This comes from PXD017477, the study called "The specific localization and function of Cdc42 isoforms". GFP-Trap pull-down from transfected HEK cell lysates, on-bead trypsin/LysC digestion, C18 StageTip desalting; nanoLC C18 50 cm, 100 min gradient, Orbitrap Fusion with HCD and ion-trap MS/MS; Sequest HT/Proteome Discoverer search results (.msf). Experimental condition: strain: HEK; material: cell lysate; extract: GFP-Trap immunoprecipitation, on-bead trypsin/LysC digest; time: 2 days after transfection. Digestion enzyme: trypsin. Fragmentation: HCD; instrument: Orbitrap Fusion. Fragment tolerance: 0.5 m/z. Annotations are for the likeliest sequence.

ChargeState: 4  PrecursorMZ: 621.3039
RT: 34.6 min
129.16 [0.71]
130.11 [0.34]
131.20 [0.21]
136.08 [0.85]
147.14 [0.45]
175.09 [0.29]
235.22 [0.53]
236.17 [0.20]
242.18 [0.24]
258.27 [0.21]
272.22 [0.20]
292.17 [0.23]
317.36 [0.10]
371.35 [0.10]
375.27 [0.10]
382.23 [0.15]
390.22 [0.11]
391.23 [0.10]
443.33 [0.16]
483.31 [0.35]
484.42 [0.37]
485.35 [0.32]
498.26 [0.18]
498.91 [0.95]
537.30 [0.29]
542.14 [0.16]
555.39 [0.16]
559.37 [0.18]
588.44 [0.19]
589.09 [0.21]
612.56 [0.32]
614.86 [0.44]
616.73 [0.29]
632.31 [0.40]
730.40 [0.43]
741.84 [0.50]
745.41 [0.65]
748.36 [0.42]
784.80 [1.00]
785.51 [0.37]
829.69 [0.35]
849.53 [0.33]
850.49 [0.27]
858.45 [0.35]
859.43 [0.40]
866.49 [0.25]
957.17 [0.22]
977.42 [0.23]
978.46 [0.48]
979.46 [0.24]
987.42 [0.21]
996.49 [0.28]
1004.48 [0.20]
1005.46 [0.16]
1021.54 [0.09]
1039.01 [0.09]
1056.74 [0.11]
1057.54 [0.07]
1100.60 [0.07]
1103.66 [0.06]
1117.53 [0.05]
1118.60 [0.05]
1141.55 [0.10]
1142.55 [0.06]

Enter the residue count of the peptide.
The peptide is 20 residues long.

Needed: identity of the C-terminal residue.
Lysine, i.e. K.

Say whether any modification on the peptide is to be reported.
Negative.

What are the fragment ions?
mz,ion
147.14,y1 +K
390.22,y3 +NE
537.30,y4 +F
1141.55,y9
957.17,y15++
1056.74,y17++ +AK
242.18,b2 +IQ
371.35,b3 +E
129.16,y1-H2O
977.42,y8-NH3
866.49,y7 or b14++
136.08,Imm-Y
1142.55,y9 M+1

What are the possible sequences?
{"IQEAKDVYKEHFQDDVFNEK": 0.99}

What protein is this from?
Nicotinamide phosphoribosyltransferase (NAMPT, P43490), residues 80 to 99.